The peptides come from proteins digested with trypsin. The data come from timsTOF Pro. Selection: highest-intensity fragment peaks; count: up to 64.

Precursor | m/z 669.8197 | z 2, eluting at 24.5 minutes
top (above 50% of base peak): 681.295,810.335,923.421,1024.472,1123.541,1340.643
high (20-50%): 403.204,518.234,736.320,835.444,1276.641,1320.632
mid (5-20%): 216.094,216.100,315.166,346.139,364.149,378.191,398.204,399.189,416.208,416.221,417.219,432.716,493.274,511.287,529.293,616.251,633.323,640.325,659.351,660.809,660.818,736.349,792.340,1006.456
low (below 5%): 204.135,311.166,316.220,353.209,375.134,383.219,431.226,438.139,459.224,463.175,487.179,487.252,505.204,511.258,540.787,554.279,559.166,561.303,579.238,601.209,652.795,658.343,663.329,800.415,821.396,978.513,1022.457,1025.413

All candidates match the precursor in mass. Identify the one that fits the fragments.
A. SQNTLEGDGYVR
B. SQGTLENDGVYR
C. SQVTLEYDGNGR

It is C, SQVTLEYDGNGR. In terms of matched b and y ions, the counts are 2 for A, 3 for B and 13 for C.

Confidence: 0.99
Peak labels: 216.10 b2, 315.17 b3, 398.20 b4-18, 399.19 b4-17, 403.20 y4, 416.21 b4, 511.29 b5-18, 518.23 y5, 529.29 b5, 640.33 b6-18, 658.34 b6, 660.81 parent-18^2, 681.30 y6, 792.34 y7-18, 810.34 y7, 821.40 b7, 923.42 y8, 1006.46 y9-18, 1024.47 y9, 1123.54 y10